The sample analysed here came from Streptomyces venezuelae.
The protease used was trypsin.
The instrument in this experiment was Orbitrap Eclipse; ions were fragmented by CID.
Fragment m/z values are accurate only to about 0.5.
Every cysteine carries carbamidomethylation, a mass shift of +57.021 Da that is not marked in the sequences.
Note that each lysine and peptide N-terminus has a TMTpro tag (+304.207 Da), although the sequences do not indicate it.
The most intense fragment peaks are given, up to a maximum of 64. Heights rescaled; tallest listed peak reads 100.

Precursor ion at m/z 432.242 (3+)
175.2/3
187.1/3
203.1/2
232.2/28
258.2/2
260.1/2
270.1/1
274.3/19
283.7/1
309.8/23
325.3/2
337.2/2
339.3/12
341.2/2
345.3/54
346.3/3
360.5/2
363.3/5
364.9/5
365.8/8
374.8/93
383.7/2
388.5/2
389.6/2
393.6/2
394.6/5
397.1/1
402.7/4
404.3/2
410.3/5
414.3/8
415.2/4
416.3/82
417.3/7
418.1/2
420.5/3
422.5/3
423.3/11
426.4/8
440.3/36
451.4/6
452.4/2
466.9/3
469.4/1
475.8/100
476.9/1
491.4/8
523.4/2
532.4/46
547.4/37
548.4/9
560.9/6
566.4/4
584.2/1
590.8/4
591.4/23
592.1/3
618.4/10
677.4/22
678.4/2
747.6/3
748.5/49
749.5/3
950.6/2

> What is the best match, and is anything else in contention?
SVGEAMAIGR [99%]

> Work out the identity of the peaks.
175.2 (y1), 232.2 (y2), 274.3 (y5++), 309.8 (y6++), 339.3 (b4++), 345.3 (y3), 402.7 (y8++), 416.3 (y4), 417.3 (y4 isotope), 440.3 (b6++), 466.9 (b7-H2O++), 475.8 (b7++), 491.4 (b2), 523.4 (b8-H2O++), 532.4 (b8++), 547.4 (y5), 560.9 (b9++), 618.4 (y6), 677.4 (b4), 678.4 (b4 isotope), 747.6 (y7), 748.5 (b5), 749.5 (b5 isotope), 950.6 (b7)